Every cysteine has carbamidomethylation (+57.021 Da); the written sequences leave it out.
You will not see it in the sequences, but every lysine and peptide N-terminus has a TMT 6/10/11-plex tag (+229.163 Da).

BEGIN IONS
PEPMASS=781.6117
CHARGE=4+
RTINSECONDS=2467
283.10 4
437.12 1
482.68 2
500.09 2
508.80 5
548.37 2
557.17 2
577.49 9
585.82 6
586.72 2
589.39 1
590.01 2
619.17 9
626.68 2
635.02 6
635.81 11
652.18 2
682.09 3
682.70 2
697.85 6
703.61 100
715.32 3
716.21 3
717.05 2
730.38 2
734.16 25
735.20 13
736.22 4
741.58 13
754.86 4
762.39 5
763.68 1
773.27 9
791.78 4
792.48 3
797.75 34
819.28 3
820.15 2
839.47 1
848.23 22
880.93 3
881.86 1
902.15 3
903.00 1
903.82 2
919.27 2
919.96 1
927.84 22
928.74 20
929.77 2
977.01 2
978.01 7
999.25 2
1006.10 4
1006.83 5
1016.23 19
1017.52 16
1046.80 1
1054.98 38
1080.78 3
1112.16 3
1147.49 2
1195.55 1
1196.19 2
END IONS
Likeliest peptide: CSASVPANPGVCGNCGENVYQCHK, probability 0.99
Molecular formula: C122[13C]8H205N37[15N]2O42S4
Error: -0.6 ppm
Intensity explained: 58%
Species: Mus musculus
Peak labels:
- 482.68: y5++
- 619.17: y13+++
- 635.02: b4+
- 682.09: y9++
- 703.61: y16+++
- 715.32: b12++
- 734.16: b5+
- 735.20: b5+ 13C
- 741.58: y17+++
- 762.39: y10++
- 797.75: y19+++
- 819.28: y11++
- 848.23: y12++
- 880.93: b15++
- 902.15: b7+
- 903.00: b7+ 13C
- 927.84: y13++
- 1016.23: b8+

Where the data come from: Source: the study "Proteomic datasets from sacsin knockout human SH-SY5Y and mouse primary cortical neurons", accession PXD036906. The sample analysed here came from Mus musculus. Protein cleavage by trypsin. Fragmentation = CID. Fragment m/z values are accurate only to about 0.5.